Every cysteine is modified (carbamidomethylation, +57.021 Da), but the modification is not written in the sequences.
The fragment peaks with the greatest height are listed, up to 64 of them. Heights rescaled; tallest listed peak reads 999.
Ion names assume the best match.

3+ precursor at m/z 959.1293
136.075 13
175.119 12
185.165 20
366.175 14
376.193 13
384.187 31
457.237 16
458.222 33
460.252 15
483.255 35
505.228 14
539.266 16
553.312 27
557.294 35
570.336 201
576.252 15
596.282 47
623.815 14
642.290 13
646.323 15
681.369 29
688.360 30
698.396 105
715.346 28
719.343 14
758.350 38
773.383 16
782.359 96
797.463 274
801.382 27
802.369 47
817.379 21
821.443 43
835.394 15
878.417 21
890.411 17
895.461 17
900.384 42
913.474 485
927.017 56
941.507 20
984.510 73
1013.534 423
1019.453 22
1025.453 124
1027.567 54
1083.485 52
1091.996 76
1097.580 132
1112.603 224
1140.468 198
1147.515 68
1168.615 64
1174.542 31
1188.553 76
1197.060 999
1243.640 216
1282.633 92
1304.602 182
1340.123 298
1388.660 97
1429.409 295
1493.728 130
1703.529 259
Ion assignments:
136.075,immonium Y
175.119,y1
384.187,internal PASQ
483.255,b5
553.312,y5-NH3
570.336,y5
681.369,y6-NH3
698.396,y6
797.463,y7
821.443,b8
895.461,y8-NH3
984.510,b9
1013.534,y9
1019.453,y17-NH3²⁺
1083.485,y18-NH3²⁺
1091.996,y18²⁺
1112.603,y10
1188.553,y20-NH3²⁺
1197.060,y20²⁺
1243.640,y11
1304.602,y22²⁺
1340.123,y23²⁺
1388.660,y24²⁺
1493.728,y13
Possible peptides:
  VPASQPIQYNFDSYMVTDVQPGQLR plus a sodium ion in place of a proton (+21.982 Da), site not determined (90%)

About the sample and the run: This sample is of Polytomella sp. SAG 198.80 origin. Enzyme: trypsin. MS/MS acquired on Q Exactive HF.